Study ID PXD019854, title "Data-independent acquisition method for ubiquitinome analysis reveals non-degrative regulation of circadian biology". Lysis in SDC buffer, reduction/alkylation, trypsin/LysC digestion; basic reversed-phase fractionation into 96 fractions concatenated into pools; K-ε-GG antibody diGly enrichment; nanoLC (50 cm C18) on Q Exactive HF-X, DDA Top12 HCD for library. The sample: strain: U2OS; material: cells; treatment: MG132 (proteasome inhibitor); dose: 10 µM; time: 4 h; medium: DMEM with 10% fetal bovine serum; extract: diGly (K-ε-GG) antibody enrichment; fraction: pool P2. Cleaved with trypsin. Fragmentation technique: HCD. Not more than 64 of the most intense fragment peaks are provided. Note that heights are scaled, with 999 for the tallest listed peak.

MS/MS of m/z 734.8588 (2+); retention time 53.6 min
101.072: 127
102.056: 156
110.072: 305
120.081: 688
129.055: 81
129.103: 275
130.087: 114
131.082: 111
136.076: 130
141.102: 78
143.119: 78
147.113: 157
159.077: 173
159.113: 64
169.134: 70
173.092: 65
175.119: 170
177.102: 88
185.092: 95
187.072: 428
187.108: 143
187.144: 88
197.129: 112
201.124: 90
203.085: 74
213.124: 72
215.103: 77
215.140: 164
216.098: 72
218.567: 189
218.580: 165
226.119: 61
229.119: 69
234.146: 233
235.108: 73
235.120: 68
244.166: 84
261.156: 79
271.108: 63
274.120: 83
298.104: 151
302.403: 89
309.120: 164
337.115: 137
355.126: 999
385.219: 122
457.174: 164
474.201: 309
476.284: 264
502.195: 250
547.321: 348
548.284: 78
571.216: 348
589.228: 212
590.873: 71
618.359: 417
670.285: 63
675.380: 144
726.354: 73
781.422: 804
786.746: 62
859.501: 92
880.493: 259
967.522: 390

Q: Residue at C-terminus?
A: That is lysine (K).

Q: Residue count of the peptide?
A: Peptide length = 13 residues.

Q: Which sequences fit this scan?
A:
1. (pyro)-QGEGFSVYAAK(gg)SK: firm

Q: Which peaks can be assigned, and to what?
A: 147.113 (y(1)), 234.146 (y(2)), 476.284 (y(3)), 547.321 (y(4)), 618.359 (y(5)), 781.422 (y(6)), 880.493 (y(7)), 967.522 (y(8)), 298.104 (b(3)), 355.126 (b(4)), 502.195 (b(5)), 589.228 (b(6)), 129.103 (y(1)-H2O), 130.087 (y(1)-NH3), 337.115 (b(4)-H2O), 571.216 (b(6)-H2O), 670.285 (b(7)-H2O), 474.201 (a(5)), 159.077 (int(GE-CO)), 159.113 (int(SV-CO)), 187.072 (int(GE)), 187.108 (int(SV)), 235.108 (int(FS)), 385.219 (int(AAK(gg))), 548.284 (int(YAAK(gg))), 101.072 (Imm-Q), 102.056 (Imm-E), 120.081 (Imm-F), 136.076 (Imm-Y)

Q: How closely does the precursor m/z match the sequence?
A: Theoretical m/z = 734.8570, thus error = +2.5 ppm.

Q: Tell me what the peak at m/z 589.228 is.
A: What appears at m/z 589.228 is b(6), namely the first 6 residues (QGEGFS), charge 1+.